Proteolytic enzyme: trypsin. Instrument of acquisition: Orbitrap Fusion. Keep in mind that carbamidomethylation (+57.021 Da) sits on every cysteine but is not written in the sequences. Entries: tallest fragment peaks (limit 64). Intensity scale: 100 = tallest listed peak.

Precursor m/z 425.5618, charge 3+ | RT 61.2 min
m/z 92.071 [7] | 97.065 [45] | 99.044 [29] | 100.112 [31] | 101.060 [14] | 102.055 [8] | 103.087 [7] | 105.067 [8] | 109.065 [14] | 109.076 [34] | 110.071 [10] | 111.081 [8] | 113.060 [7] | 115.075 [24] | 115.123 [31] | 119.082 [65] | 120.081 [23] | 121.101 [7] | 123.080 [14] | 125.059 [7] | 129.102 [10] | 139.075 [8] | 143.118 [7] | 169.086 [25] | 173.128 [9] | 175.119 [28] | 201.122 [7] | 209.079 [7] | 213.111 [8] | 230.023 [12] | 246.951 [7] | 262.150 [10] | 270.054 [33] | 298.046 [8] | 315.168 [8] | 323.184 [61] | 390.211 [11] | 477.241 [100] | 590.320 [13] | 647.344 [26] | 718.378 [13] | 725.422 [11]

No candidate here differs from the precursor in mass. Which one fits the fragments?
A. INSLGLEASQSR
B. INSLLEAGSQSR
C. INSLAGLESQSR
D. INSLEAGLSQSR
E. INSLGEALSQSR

INSLEAGLSQSR, choice D. Compare the matched b and y ions: 5 for A, 5 for B, 5 for C, 8 for D and 6 for E.

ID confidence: secure
Identified fragments: 102.055 = immonium E | 175.119 = y1 | 262.150 = y2 | 315.168 = b3 | 390.211 = y3 | 477.241 = y4 | 590.320 = y5 | 647.344 = y6 | 718.378 = y7